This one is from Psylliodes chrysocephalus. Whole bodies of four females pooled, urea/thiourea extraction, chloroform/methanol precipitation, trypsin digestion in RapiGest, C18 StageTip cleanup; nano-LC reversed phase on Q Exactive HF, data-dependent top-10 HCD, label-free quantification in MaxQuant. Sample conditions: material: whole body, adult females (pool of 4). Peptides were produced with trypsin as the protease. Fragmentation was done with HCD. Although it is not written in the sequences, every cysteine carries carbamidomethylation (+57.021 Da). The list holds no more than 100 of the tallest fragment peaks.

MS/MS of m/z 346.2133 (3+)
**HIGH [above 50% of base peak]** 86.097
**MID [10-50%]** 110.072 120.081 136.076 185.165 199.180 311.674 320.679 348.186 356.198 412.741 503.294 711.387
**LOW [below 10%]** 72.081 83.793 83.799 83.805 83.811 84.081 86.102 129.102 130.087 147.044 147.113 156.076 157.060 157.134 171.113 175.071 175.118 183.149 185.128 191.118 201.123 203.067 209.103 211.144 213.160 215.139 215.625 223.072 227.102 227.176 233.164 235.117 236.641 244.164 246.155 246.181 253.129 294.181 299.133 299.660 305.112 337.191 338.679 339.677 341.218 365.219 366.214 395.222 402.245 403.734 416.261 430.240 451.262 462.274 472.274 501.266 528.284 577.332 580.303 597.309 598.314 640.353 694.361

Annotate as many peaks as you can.
imm. V = 72.081, imm. L/I = 86.097, imm. H = 110.072, internal LA-CO = 157.134, y1 = 175.118, internal LA = 185.128, a2 = 185.165, internal AH = 209.103, b2 = 213.160, y5-H2O^2+ = 311.674, y5^2+ = 320.679, y6^2+ = 356.198, b7-H2O^2+ = 366.214, y3 = 402.245, y7-H2O^2+ = 403.734, y7^2+ = 412.741, y8^2+ = 462.274, y4 = 503.294, y5 = 640.353, y6-NH3 = 694.361, y6 = 711.387

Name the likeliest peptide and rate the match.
{"IVLAHTNLR": "secure"}

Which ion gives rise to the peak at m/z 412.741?
m/z 412.741 corresponds to y7^2+, i.e. the last 7 residues (LAHTNLR), charge 2+.